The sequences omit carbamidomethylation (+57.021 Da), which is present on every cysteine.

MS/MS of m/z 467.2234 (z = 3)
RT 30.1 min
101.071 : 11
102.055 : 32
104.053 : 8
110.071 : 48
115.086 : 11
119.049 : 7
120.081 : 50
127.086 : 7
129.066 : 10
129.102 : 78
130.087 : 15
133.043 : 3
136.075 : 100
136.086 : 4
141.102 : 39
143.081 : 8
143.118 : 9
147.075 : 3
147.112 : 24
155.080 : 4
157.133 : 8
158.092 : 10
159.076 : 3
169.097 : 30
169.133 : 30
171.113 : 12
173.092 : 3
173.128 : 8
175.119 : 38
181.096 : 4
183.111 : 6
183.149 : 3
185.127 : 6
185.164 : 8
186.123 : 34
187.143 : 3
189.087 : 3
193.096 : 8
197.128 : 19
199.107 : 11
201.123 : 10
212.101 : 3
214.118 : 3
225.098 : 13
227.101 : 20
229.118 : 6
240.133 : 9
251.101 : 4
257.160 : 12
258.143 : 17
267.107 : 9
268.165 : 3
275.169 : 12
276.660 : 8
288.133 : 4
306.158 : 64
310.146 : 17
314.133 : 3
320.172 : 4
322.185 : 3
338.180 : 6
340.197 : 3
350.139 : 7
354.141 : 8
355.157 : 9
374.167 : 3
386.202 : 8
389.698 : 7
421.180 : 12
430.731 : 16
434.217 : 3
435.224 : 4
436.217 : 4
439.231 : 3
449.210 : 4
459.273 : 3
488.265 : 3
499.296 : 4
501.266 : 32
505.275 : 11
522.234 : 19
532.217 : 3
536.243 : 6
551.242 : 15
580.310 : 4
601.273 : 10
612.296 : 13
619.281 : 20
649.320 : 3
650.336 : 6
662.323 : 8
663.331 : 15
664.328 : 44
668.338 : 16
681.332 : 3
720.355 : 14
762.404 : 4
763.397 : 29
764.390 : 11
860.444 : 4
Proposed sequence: ISHELSNPTDMR
P(correct): 0.99
Modified residues: none
Calculated monoisotopic mass: 1398.6562 Da
Precursor mass error: -5.6 ppm
Intensity explained: 25%
Cleavages seen: 8 of 11
Interpreted peaks:
| m/z | ion |
|---|---|
| 102.055 | Imm-E |
| 104.053 | Imm-M |
| 110.071 | Imm-H |
| 158.092 | y(1)-NH3+ |
| 173.128 | a(2)+ |
| 175.119 | y(1)+ |
| 183.111 | b(2)-H2O+ |
| 201.123 | b(2)+ |
| 306.158 | y(2)+ |
| 310.146 | y(5)++ |
| 314.133 | internal PTD |
| 320.172 | b(3)-H2O+ |
| 338.180 | b(3)+ |
| 354.141 | internal SHE |
| 421.180 | y(3)+ |
| 449.210 | b(4)-H2O+ |
| 522.234 | y(4)+ |
| 580.310 | b(5)+ |
| 601.273 | y(5)-H2O+ |
| 619.281 | y(5)+ |
| 649.320 | b(6)-H2O+ |

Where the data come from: Taxonomy: Phaeocystis antarctica. Digestion was done with trypsin. Measured on Q Exactive.